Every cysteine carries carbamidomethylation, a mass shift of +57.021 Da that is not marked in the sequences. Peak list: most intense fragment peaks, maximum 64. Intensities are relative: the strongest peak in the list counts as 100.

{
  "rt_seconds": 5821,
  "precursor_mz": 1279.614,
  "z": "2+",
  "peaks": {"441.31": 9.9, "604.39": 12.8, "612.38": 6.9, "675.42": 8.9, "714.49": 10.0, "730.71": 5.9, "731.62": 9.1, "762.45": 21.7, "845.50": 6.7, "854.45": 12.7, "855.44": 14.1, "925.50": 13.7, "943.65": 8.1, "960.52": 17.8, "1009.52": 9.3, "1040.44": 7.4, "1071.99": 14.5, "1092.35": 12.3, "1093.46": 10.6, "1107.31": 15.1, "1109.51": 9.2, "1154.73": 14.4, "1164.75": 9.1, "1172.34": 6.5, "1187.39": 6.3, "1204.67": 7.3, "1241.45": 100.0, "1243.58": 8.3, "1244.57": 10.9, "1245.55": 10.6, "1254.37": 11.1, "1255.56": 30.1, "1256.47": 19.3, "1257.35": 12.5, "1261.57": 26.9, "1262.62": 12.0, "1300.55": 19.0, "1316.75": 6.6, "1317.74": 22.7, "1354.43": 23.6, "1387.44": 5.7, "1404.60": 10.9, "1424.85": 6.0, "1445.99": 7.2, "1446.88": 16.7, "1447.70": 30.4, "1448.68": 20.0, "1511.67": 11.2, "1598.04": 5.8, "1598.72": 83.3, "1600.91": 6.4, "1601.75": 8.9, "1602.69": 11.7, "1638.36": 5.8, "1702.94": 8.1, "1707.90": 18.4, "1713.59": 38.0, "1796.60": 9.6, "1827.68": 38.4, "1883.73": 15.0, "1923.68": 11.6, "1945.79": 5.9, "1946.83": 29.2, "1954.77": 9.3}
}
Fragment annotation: no assignments
Plausible peptides: none found

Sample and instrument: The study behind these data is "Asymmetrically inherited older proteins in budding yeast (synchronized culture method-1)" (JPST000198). Sample organism: Saccharomyces cerevisiae. Conditions of this sample: material: mother cells; treatment: alpha-factor synchronization; time: one cell cycle after G1 release; fraction: fraction 2. Protease for the digest: trypsin. Data acquired on LTQ Orbitrap. Expect fragment mass errors of up to 0.5 m/z.